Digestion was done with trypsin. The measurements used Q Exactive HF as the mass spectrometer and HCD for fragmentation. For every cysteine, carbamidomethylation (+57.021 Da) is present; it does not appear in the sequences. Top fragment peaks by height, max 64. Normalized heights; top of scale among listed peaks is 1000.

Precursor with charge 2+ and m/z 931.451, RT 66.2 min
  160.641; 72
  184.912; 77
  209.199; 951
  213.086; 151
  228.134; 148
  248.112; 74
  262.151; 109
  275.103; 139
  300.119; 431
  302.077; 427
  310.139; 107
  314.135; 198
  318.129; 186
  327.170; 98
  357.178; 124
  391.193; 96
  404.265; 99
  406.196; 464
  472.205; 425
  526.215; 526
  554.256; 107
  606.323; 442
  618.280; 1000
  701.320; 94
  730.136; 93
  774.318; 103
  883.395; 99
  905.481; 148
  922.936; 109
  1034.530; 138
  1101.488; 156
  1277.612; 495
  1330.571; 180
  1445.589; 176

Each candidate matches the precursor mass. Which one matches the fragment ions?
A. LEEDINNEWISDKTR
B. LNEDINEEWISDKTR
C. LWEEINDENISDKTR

B, namely LNEDINEEWISDKTR. Counting the matched b and y ions gives 4 for A, 8 for B and 2 for C.

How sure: 0.99
Assignments:
ion	m/z
y3	404.265
y5	606.323
y7	905.481
y8	1034.530
y10	1277.612
b2	228.134
b3	357.178
b4	472.205
precursor-NH3²⁺	922.936
Another precursor seems to contribute: STEVDGGDGGNFTAYESR (2+, m/z 931.40): y2 262.151, b3 318.129, y3 391.193, y4 554.256, y13 1330.571, y14 1445.589